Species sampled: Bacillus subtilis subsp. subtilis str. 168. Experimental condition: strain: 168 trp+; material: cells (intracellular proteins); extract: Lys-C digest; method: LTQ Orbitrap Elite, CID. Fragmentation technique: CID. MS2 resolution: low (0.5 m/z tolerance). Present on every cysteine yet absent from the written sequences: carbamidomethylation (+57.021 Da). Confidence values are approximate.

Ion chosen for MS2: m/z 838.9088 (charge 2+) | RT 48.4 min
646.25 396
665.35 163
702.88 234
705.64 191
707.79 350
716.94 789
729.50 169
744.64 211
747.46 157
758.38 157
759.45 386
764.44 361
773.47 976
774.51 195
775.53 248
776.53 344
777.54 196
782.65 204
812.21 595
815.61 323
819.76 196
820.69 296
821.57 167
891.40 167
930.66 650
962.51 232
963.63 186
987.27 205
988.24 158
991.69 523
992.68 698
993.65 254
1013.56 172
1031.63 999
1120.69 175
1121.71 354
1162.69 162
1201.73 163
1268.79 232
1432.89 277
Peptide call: LSDCGITN[Deamidated]GDRLEIL [98%]
PTMs: deamidation on N8 | Formula: C69H117N19O27S | Mass error: -3.4 ppm | Share of listed intensity explained: 36% | Bond coverage: 6 of 14 | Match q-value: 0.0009 | Taxon: Bacillus subtilis | Measured neutral mass: 1675.803 Da
Peak assignments:
716.94 → b13^2
729.50 → b7-H2O
747.46 → b7
773.47 → b14^2 or y14-H2O^2
782.65 → y14^2
815.61 → y7
930.66 → y8
1031.63 → y9
1201.73 → y11
1432.89 → b13